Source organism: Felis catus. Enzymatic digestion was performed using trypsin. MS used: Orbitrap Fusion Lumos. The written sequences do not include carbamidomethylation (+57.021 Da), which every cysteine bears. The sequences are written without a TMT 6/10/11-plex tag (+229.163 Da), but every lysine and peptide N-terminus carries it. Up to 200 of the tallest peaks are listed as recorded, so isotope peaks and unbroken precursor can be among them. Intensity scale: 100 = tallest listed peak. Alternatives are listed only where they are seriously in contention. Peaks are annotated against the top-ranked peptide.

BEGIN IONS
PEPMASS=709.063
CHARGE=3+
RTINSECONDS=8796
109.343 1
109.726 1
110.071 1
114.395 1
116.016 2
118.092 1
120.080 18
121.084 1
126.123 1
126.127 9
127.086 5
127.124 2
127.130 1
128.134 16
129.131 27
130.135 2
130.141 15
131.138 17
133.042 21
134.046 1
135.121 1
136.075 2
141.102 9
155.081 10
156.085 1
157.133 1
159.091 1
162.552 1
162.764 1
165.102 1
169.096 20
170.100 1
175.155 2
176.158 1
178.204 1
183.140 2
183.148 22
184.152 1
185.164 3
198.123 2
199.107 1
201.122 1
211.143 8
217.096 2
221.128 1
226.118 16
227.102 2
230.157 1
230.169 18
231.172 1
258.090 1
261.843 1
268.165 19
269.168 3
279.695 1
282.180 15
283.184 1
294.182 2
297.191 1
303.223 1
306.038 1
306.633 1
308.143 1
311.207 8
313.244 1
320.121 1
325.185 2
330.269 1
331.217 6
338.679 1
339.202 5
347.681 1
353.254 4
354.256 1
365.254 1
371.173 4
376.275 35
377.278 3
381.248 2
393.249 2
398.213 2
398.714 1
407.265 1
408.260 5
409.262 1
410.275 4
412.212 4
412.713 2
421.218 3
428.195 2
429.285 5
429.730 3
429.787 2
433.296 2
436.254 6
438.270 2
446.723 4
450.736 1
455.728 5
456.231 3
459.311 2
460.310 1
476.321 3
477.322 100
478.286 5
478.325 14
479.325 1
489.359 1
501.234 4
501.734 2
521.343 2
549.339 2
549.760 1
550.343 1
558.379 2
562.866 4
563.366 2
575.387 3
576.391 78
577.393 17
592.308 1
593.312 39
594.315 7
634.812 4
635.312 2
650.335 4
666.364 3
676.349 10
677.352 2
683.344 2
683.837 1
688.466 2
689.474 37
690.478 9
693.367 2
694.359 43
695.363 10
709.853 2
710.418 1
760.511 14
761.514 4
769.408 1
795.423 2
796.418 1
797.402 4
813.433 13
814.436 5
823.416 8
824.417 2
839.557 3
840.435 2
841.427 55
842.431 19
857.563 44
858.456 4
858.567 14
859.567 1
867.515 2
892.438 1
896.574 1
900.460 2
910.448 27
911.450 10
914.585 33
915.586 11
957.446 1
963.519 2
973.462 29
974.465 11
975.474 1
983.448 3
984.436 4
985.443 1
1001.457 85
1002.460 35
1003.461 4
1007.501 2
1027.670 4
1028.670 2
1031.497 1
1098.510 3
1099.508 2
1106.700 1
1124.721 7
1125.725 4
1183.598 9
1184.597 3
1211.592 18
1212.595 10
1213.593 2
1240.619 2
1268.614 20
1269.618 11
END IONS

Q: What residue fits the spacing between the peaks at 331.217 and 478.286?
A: The residue matching the gap of 147.069 is phenylalanine (F), residue mass 147.068.

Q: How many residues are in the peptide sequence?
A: 15 residues.

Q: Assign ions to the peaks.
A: [(120.080, "imm F"), (121.084, "imm F 13C"), (126.123, "tag reporter"), (126.127, "tag reporter"), (127.086, "GP-CO internal"), (127.124, "tag reporter"), (127.130, "tag reporter"), (128.134, "tag reporter"), (129.131, "tag reporter"), (130.135, "tag reporter"), (130.141, "tag reporter"), (131.138, "tag reporter"), (133.042, "imm C(cam)"), (134.046, "imm C(cam) 13C"), (141.102, "PA-CO internal"), (155.081, "GP internal"), (156.085, "GP internal 13C"), (169.096, "PA internal"), (170.100, "PA internal 13C"), (183.148, "PL-CO internal"), (184.152, "PL-CO internal 13C"), (201.122, "VT internal"), (211.143, "PL internal"), (226.118, "GPA internal"), (230.157, "y_2-H2O++"), (230.169, "intact tag"), (231.172, "intact tag 13C"), (258.090, "CP internal"), (268.165, "PLG internal"), (269.168, "PLG internal 13C"), (279.695, "y_3-H2O++"), (282.180, "PAL internal"), (283.184, "PAL internal 13C"), (303.223, "a_1"), (331.217, "b_1"), (339.202, "LGPA internal"), (371.173, "CPL internal"), (376.275, "y_1"), (377.278, "y_1 13C"), (381.248, "PALV internal"), (428.195, "CPLG internal"), (429.285, "y_6++"), (429.787, "y_6++ 13C"), (436.254, "PLGPA internal"), (459.311, "y_2-H2O"), (460.310, "y_2-H2O 13C"), (477.322, "y_2"), (478.286, "b_2"), (478.325, "y_2 13C"), (479.325, "y_2 13C2"), (549.339, "PLGPAL internal"), (550.343, "PLGPAL internal 13C"), (558.379, "y_3-H2O"), (562.866, "y_9++"), (563.366, "y_9++ 13C"), (576.391, "y_3"), (577.393, "y_3 13C"), (593.312, "b_3"), (594.315, "b_3 13C"), (666.364, "a_4"), (676.349, "b_4-H2O"), (677.352, "b_4-H2O 13C"), (689.474, "y_4"), (690.478, "y_4 13C"), (694.359, "b_4"), (695.363, "b_4 13C"), (760.511, "y_5"), (761.514, "y_5 13C"), (813.433, "a_5"), (814.436, "a_5 13C"), (823.416, "b_5-H2O"), (824.417, "b_5-H2O 13C"), (839.557, "y_6-H2O"), (841.427, "b_5"), (842.431, "b_5 13C"), (857.563, "y_6"), (858.567, "y_6 13C"), (859.567, "y_6 13C2"), (896.574, "y_7-H2O"), (914.585, "y_7"), (915.586, "y_7 13C"), (973.462, "a_6"), (974.465, "a_6 13C"), (975.474, "a_6 13C2"), (983.448, "b_6-H2O"), (1001.457, "b_6"), (1002.460, "b_6 13C"), (1003.461, "b_6 13C2"), (1027.670, "y_8"), (1028.670, "y_8 13C"), (1098.510, "b_7"), (1099.508, "b_7 13C"), (1124.721, "y_9"), (1125.725, "y_9 13C"), (1183.598, "a_8"), (1184.597, "a_8 13C"), (1211.592, "b_8"), (1212.595, "b_8 13C"), (1213.593, "b_8 13C2"), (1240.619, "a_9"), (1268.614, "b_9"), (1269.618, "b_9 13C")]

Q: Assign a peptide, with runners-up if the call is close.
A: {"TFDTFCPLGPALVTK": 0.99}

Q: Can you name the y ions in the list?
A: y1, y2, y3, y4, y5, y6, y7, y8 and y9.

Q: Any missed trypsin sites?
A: No missed sites.

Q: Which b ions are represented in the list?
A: b1, b2, b3, b4, b5, b6, b7, b8 and b9.